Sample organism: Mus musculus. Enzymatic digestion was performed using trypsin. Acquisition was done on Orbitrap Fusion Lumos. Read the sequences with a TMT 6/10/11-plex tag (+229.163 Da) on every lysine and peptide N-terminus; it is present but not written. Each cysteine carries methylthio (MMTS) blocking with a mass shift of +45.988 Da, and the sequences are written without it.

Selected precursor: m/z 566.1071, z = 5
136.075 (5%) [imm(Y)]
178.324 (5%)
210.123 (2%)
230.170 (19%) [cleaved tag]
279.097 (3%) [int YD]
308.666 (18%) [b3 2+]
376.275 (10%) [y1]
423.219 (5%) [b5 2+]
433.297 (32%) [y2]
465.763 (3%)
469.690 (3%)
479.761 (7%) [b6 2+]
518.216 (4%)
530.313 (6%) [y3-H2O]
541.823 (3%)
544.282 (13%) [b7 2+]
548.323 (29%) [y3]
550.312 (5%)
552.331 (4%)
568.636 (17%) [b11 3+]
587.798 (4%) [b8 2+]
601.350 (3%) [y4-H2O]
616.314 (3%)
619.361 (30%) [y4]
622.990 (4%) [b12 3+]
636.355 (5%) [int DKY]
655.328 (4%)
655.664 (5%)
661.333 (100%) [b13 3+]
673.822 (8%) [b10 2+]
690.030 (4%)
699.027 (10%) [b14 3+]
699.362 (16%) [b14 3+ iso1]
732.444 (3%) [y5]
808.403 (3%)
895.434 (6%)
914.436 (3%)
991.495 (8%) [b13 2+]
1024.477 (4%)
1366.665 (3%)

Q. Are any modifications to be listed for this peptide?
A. Negative.

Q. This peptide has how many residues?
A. 19 residues long.

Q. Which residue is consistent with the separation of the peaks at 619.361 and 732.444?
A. A difference of 113.083 is observed; it matches leucine or isoleucine (L/I), residue mass 113.084.

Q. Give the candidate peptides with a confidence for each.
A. RDDQTLESGDKYDIIADGK 99%

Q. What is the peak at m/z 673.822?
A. m/z 673.822 is due to b10 2+, that is, the first 10 residues (RDDQTLESGD), charge 2+.